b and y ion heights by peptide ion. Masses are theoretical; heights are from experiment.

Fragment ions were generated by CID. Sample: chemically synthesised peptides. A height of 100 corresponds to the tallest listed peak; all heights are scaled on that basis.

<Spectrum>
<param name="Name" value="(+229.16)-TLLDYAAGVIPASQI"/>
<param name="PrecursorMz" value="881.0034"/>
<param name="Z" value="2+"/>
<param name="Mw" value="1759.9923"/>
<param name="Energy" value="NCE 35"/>
<mz>347.193 515.282 628.366 672.413 784.456 835.476 855.493 906.513 926.531 977.551 1034.572 1133.640 1246.724 1414.814 1501.846</mz>
<ab>2 48 96 1 6 2 6 6 1 7 2 100 66 2 1</ab>
<ann>"y_3" "y_5" "y_6" "b_4" "y_8" "b_5" "y_9" "b_6" "y_10" "b_7" "b_8" "b_9" "b_10" "b_12" "b_13"</ann>
</Spectrum>

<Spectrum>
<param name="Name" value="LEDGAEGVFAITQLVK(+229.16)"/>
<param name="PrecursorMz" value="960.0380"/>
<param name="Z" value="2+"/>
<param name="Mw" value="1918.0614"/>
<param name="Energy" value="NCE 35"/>
<mz>358.161 376.276 415.182 475.344 486.219 588.428 615.262 624.400 652.911 672.284 716.487 717.432 752.950 771.352 781.461 817.534 838.975 903.496 918.420 930.619 989.457 1001.656 1102.542 1148.724 1203.589 1247.792 1304.814 1331.648 1433.857 1444.732 1504.894 1543.800 1561.915 1676.942</mz>
<ab>2 83 3 40 4 40 8 2 2 9 33 7 19 50 5 78 13 19 21 64 14 47 34 100 25 6 30 17 8 18 1 49 3 2</ab>
<ann>"b_3" "y_1" "b_4" "y_2" "b_5" "y_3" "b_6" "y_9^2" "y_10^2" "b_7" "y_4" "y_11^2" "y_12^2" "b_8" "y_13^2" "y_5" "y_14^2" "y_15^2" "b_9" "y_6" "b_10" "y_7" "b_11" "y_8" "b_12" "y_9" "y_10" "b_13" "y_11" "b_14" "y_12" "b_15" "y_13" "y_14"</ann>
</Spectrum>

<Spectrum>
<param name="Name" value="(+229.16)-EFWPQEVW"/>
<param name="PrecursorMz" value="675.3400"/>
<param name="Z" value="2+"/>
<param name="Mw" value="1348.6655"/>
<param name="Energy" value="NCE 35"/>
<mz>205.097 304.166 359.213 433.208 506.281 561.267 658.320 692.361 789.413 844.399 917.472 991.467 1046.514 1145.583</mz>
<ab>11 14 7 4 29 14 86 100 4 11 14 7 71 57</ab>
<ann>"y_1" "y_2" "b_1" "y_3" "b_2" "y_4" "y_5" "b_3" "b_4" "y_6" "b_5" "y_7" "b_6" "b_7"</ann>
</Spectrum>

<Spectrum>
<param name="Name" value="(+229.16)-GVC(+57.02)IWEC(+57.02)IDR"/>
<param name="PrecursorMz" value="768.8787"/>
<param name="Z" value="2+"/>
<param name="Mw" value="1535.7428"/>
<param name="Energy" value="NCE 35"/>
<mz>287.192 290.146 386.260 403.230 439.695 496.237 546.291 563.261 576.252 625.786 659.375 692.303 845.454 878.383 974.497 991.467 1134.527 1151.497 1247.611 1250.566 1362.638</mz>
<ab>20 2 27 5 8 2 62 70 25 5 67 20 48 45 92 20 30 35 12 12 100</ab>
<ann>"b_1" "y_2" "b_2" "y_3" "y_6^2" "y_7^2" "b_3" "y_4" "y_8^2" "y_9^2" "b_4" "y_5" "b_5" "y_6" "b_6" "y_7" "b_7" "y_8" "b_8" "y_9" "b_9"</ann>
</Spectrum>

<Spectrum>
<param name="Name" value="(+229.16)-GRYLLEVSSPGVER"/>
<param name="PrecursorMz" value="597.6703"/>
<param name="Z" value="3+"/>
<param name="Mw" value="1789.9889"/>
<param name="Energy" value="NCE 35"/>
<mz>175.119 222.150 230.629 279.156 287.192 303.682 304.162 322.672 360.224 366.188 403.230 416.766 443.293 460.251 481.287 530.821 536.785 557.304 574.337 606.356 617.853 644.336 666.380 674.859 694.890 719.440 731.368 744.425 752.910 808.946 830.437 832.524 959.479 961.567 1060.635 1072.563 1147.667 1185.647 1234.699 1348.711 1388.774</mz>
<ab>10 6 8 10 6 5 5 2 7 2 14 13 11 12 65 34 2 50 25 1 16 25 4 4 92 4 77 60 2 100 42 17 14 13 4 4 2 2 5 1 1</ab>
<ann>"y_1" "b_2^2" "y_4^2" "y_5^2" "b_1" "b_3^2" "y_2" "y_6^2" "b_4^2" "y_7^2" "y_3" "b_5^2" "b_2" "y_4" "b_6^2" "b_7^2" "y_10^2" "y_5" "b_8^2" "b_3" "b_9^2" "y_6" "b_10^2" "y_12^2" "b_11^2" "b_4" "y_7" "b_12^2" "y_13^2" "b_13^2" "y_8" "b_5" "y_9" "b_6" "b_7" "y_10" "b_8" "y_11" "b_9" "y_12" "b_11"</ann>
</Spectrum>